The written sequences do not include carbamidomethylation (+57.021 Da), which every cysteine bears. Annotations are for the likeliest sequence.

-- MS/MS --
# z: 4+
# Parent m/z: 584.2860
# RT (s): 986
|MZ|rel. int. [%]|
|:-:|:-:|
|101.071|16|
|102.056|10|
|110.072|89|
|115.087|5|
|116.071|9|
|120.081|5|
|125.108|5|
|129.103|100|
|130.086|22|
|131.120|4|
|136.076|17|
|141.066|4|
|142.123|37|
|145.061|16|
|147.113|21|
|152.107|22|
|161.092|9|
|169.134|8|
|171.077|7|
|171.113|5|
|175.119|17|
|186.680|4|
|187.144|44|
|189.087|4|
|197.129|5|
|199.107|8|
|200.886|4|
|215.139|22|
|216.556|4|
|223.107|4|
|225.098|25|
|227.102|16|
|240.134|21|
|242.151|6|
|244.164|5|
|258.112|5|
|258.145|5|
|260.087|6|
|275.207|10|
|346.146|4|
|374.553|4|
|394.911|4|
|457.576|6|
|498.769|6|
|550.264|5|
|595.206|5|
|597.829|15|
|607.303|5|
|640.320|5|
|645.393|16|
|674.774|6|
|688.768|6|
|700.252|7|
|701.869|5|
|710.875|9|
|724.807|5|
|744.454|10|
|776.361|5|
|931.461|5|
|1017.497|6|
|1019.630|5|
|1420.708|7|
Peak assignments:
y1	147.113
y2	275.207
y5	645.393
y6	744.454
y10 2+	597.829
y12 2+	710.875
b2	215.139
y1-H2O	129.103
y1-NH3	130.086
y4-NH3 2+	258.145
y12-H2O 2+	701.869
b2-H2O	197.129
a2	187.144
int. SGD	260.087
int. PTDHV	550.264
imm Q	101.071
imm E	102.056
imm H	110.072
Proposed peptides:
- LTSGDSESHPEPTDHVLQEKK: strong
Modified residues: none
Calculated mass: 2333.1135 Da
Matched intensity: 53%
Bonds covered: 7 of 20
From protein: Telomerase protein component 1 (TEP1, Q99973)
Protein's organism: Homo sapiens
Precursor neutral mass: 2333.115 Da
Stretches of unproven order: L1-T2, S3-H9, P10-E11, P12-H15, L17-E19

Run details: Material from Homo sapiens was analysed. Sample conditions: material: peripheral blood mononuclear cells; treatment: untreated control; extract: cytoplasmic proteins; method: LC-MS/MS, Q Exactive. The proteins were cleaved with trypsin. The fragmentation method was HCD.